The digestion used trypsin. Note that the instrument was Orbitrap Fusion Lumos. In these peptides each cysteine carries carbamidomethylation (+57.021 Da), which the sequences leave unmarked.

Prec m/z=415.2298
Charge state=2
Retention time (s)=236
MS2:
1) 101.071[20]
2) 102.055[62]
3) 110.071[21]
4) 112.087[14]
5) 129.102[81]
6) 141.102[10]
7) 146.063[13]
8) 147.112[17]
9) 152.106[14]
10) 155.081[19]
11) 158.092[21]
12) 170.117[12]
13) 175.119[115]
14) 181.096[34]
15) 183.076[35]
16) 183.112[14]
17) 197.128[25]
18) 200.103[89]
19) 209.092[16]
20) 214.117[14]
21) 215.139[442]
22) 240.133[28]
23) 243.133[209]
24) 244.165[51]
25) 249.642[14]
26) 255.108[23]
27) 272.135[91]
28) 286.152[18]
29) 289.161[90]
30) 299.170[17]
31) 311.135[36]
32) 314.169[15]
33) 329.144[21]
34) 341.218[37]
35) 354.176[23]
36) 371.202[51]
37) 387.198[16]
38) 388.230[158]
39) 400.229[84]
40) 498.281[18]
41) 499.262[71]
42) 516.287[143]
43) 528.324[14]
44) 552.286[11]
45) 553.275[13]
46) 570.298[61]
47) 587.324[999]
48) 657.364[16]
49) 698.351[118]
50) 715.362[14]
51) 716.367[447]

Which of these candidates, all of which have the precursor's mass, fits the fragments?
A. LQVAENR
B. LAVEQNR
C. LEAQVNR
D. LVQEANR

C. Looking at matched b and y ions, we get 4 for A, 3 for B, 8 for C and 4 for D.

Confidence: 99%
Ion assignments:
Imm-Q 101.071
Imm-E 102.055
Imm-R-NH3 112.087
y1-NH3 158.092
y1 175.119
AQ internal 200.103
VN internal 214.117
a2 215.139
b2 243.133
y2-NH3 272.135
y2 289.161
AQV internal 299.170
EAQ-H2O internal 311.135
b3 314.169
EAQ internal 329.144
y3-NH3 371.202
y3 388.230
y4-NH3 499.262
y4 516.287
y5-NH3 570.298
y5 587.324
y6-H2O 698.351
y6 716.367